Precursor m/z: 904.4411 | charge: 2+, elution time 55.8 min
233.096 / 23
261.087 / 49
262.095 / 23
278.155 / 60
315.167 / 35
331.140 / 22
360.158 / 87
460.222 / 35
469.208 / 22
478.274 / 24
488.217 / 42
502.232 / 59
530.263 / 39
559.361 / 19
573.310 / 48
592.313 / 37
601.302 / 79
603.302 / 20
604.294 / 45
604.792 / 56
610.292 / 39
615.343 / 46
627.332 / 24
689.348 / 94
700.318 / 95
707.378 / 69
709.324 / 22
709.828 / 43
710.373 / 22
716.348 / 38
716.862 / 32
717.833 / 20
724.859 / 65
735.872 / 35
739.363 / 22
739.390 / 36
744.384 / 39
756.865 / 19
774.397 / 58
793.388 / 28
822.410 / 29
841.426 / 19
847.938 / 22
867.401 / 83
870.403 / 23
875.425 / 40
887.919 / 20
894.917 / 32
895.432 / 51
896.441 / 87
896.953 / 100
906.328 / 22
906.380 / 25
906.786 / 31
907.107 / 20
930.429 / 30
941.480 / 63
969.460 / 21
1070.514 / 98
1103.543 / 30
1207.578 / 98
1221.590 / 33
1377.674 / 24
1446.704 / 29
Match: MEVAGIHETTFNSIMK - near certain, 99%
Chemical formula: C78H126N20O25S2
Calculated mass: 1806.8644 Da
Explained intensity: 56%
Measured neutral mass: 1806.868 Da
Peptide ends: one end was not made by the enzyme
Order not shown by the fragments: M1-E2, M15-K16
Identified fragments: y9 = 1070.514, y10 = 1207.578, b13-H2O^2 = 700.318, y12^2 = 689.348, b3 = 360.158, b8 = 867.401, b6 = 601.302, y13^2 = 724.859, y8 = 941.480, y2 = 278.155, y14^2 = 774.397, y10^2 13C = 604.792, p-H2O^2 = 895.432, b2 = 261.087, a6 = 573.310, y10^2 = 604.294, b5 = 488.217, y13-NH3^2 = 716.348, y5 = 592.313, y6 = 739.390, int. NSI = 315.167, a5 = 460.222, y7-H2O = 822.410, y12 = 1377.674, y4 = 478.274, a2 = 233.096, b13^2 = 709.324, int. HETT = 469.208, b14-H2O^2 = 756.865

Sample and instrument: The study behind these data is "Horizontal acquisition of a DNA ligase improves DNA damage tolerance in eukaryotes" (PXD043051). The sample derives from Adineta vaga. Sample conditions: material: whole animal soluble protein extract. Protease used: trypsin. MS/MS acquired on timsTOF Pro.